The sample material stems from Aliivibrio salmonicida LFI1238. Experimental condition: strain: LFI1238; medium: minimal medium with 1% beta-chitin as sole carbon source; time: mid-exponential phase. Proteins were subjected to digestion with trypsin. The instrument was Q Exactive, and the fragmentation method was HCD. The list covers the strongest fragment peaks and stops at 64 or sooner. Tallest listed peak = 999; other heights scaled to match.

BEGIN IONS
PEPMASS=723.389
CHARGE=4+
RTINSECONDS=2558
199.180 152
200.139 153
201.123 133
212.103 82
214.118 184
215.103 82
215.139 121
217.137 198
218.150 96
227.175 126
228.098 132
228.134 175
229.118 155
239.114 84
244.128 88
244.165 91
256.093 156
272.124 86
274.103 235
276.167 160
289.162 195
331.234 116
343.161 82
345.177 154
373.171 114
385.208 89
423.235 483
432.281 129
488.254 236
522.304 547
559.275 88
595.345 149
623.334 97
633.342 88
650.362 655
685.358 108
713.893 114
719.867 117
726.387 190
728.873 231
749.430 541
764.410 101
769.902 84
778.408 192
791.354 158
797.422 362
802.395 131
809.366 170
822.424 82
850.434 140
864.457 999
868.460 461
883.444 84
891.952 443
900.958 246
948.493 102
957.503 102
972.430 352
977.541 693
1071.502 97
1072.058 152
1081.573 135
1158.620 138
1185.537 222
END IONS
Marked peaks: y2 +TR at 276.167, y3 +F at 423.235, y4 +V at 522.304, y5 +Q at 650.362, y6 +V at 749.430, y7 +D at 864.457, y8 +I at 977.541, y22+++ at 797.422, b3 +ASD at 274.103, b4 +V at 373.171, b11 at 1158.620, b13++ +PN at 685.358, b14++ +S at 728.873, b15++ +V at 778.408, b17++ +SG at 850.434, b18++ +T at 900.958, b19++ +I at 957.503, y5-NH3 at 633.342, b3-H2O at 256.093, b7-H2O++ at 343.161, b14-H2O++ at 719.867, b18-H2O++ at 891.952, b19-H2O++ at 948.493, a4 at 345.177, int II-CO at 199.180, int VQ-CO at 200.139, int SL at 201.123, int PN at 212.103, int DV at 215.103, int TI at 215.139, int II at 227.175, int VQ at 228.134, int ID at 229.118, int KD at 244.128
Possible sequences:
1) ASDVKDSSLRVPNSVSGTIIDVQVFTR (confidence 0.99)
Chemical formula: C124H208N36O43 | Calculated monoisotopic mass: 2889.5196 Da | Cleavages seen: 16 of 26 | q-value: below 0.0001 | Taxon: Aliivibrio salmonicida | Precursor neutral mass: 2889.527 Da | Residues whose order the peaks leave open: A1-D3, D6-V11, P12-N13, S16-G17, T26-R27